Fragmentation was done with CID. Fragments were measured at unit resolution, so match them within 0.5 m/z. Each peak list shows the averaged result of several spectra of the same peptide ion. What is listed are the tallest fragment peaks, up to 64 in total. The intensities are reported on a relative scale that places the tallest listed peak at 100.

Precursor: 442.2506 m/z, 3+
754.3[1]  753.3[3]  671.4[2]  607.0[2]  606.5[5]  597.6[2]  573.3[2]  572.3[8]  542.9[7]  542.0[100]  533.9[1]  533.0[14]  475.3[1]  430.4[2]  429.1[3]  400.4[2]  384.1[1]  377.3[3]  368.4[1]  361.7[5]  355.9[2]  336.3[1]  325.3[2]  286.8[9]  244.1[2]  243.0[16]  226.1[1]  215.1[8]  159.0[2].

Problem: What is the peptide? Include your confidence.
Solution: LEWPKVPSNVR (near certain)

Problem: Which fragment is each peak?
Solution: y9 2+ at 542.0 | b2 at 243.0 | y9-H2O 2+ at 533.0 | y5 2+ at 286.8 | y5 at 572.3 | y9 3+ at 361.7 | y10 2+ at 606.5 | b3 at 429.1 | b6 at 753.3 | b6 2+ at 377.3 | y7 2+ at 400.4 | y5 M+1 at 573.3 | immonium W at 159.0 | b6 M+1 at 754.3

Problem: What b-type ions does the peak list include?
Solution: b2, b3 and b6.